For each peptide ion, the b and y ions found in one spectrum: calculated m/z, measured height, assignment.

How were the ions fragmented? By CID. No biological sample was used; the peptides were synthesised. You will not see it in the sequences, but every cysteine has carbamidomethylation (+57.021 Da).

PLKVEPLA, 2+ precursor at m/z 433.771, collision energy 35
389.2471 (int. 999) (b7(2+))
567.3501 (int. 160) (b5)
656.3978 (int. 140) (y6)
211.1441 (int. 100) (b2)
300.1918 (int. 100) (y3)
769.4818 (int. 50) (y7)
332.7050 (int. 40) (b6(2+))
339.2391 (int. 40) (b3)
777.4869 (int. 30) (b7)
203.1390 (int. 20) (y2)
664.4028 (int. 20) (b6)
438.3075 (int. 10) (b4)

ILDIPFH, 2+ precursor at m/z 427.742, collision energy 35
628.3090 (int. 999) (y5)
227.1754 (int. 370) (b2)
400.1979 (int. 170) (y3)
342.2024 (int. 110) (b3)
513.2820 (int. 70) (y4)
741.3930 (int. 70) (y6)
455.2864 (int. 50) (b4)

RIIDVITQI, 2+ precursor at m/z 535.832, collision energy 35
710.4559 (int. 999) (b6)
470.2847 (int. 460) (b8(2+))
361.2082 (int. 390) (y3)
406.2554 (int. 380) (b7(2+))
811.5036 (int. 330) (b7)
597.3719 (int. 300) (b5)
474.2922 (int. 180) (y4)
939.5622 (int. 170) (b8)
260.1605 (int. 130) (y2)
355.7316 (int. 100) (b6(2+))
383.2765 (int. 50) (b3)
498.3035 (int. 30) (b4)
688.3876 (int. 30) (y6)
573.3607 (int. 10) (y5)

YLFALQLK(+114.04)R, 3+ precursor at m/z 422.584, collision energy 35
495.2602 (int. 999) (b4)
277.1547 (int. 150) (b2)
530.3409 (int. 110) (y3)
417.2568 (int. 60) (y2)
551.8402 (int. 50) (y8(2+))
386.2454 (int. 40) (y5(2+))
608.3442 (int. 40) (b5)
329.7034 (int. 30) (y4(2+))
658.3995 (int. 30) (y4)
175.1190 (int. 20) (y1)
736.4028 (int. 20) (b6)
265.6741 (int. 10) (y3(2+))